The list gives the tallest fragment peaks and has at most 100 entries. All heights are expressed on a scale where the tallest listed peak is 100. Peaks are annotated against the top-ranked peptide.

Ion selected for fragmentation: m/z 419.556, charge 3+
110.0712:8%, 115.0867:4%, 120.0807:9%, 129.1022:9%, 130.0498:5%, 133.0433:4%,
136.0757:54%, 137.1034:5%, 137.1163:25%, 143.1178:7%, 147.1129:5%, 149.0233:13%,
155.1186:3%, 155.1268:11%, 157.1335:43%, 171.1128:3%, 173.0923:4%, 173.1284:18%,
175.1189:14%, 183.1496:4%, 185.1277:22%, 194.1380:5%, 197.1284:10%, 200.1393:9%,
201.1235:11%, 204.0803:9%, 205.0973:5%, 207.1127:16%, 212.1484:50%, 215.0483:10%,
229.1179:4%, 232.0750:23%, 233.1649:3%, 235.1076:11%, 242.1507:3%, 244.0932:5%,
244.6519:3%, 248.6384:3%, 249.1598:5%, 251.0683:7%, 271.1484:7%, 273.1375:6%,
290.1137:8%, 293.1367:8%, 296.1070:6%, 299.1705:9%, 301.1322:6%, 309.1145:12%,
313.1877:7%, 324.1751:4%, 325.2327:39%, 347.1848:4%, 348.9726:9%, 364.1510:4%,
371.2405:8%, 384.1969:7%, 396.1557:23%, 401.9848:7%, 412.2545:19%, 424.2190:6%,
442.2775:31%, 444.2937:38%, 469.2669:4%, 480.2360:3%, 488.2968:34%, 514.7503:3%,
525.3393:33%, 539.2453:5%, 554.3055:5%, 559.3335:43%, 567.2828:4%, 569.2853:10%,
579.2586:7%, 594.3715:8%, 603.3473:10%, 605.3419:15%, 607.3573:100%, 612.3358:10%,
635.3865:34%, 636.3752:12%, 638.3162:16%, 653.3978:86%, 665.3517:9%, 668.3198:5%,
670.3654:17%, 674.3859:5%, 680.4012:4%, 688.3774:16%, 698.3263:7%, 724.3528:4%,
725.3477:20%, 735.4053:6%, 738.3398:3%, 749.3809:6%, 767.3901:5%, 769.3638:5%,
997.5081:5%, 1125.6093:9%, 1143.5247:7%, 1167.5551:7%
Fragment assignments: 136.0757 -> immonium Y, 137.1163 -> y1-18, 155.1268 -> y1, 194.1380 -> y2-18, 212.1484 -> y2, 244.6519 -> y4(2+), 325.2327 -> y3, 364.1510 -> internal-EAY, 480.2360 -> b4-18, 488.2968 -> y4, 514.7503 -> b9-17(2+), 554.3055 -> y10-18(2+), 559.3335 -> y5, 569.2853 -> b5, 670.3654 -> y6-18, 688.3774 -> y6, 698.3263 -> b6, 769.3638 -> b7, 1125.6093 -> y10
Proposed peptide: MK[Label:13C(6)15N(2)]ETAEAYLGK[Label:13C(6)15N(2)]
ID confidence: confident, 99%
Modified residues: a heavy SILAC label on K2 and a heavy SILAC label on K11 | Elemental formula: C42[13C]12H89N9[15N]4O18S | Explained intensity: 26% | Cleavages seen: 7 of 10 | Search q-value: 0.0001 | Source protein: Endoplasmic reticulum chaperone BiP (HSPA5, P11021) | Taxon: Homo sapiens | Neutral mass: 1255.646 Da

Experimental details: Species of origin: Homo sapiens. Experimental condition: strain: Jurkat T cells with heavy-labelled Raji B cells; material: PD-1-OST affinity-purified complexes from cell lysate; extract: Strep-Tactin affinity purification. Proteins were cut into peptides with trypsin. Mass spectrometer used: Orbitrap Fusion Lumos. Note that fragments of known charge are reported as if singly charged.